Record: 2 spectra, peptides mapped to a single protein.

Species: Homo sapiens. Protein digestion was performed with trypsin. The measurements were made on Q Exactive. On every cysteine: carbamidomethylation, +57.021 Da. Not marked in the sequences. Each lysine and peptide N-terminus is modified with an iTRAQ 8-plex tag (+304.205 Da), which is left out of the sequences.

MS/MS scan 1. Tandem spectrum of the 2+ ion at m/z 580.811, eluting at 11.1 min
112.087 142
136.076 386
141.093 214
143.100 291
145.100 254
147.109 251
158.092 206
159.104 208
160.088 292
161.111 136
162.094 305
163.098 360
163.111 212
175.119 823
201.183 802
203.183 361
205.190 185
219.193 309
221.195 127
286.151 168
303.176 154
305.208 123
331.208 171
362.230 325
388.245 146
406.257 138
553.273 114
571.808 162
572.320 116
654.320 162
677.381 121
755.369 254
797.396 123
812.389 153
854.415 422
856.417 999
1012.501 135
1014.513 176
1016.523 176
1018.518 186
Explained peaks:
- y1, 175.119
- y2, 303.176
- y4, 553.273
- y5, 654.320
- y6, 755.369
- b1, 406.257
- y1-NH3, 158.092
- y2-NH3, 286.151
- b4-H2O, 677.381
- p-H2O++, 571.808
- R-NH3 immonium, 112.087
- Y immonium, 136.076
Best match: TTTSYQR (prob. 99%)

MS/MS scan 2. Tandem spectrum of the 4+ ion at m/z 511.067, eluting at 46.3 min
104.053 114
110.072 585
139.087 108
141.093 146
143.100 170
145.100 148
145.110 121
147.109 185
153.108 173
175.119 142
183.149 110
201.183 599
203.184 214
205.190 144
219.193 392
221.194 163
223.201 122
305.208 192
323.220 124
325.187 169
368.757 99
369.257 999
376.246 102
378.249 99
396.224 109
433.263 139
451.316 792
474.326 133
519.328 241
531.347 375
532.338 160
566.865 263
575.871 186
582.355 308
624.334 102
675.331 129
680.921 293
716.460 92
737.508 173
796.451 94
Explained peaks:
- y1, 451.316
- y2, 582.355
- y4, 796.451
- b1, 737.508
- b1++, 369.257
- b3++, 474.326
- b4++, 531.347
- b5++, 566.865
- b7++, 680.921
- internal PLN, 325.187
- internal PLNA, 396.224
- internal PLNALD, 624.334
- M immonium, 104.053
- tag ion, 305.208
Best match: KPLNALDVMK (prob. 99%)

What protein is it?
Synaptopodin-2 (SYNPO2, Q9UMS6).

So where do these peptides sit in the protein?
TTTSYQR (532-538), KPLNALDVMK (957-966).

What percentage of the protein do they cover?
17 of 1093 amino acid residues (2%).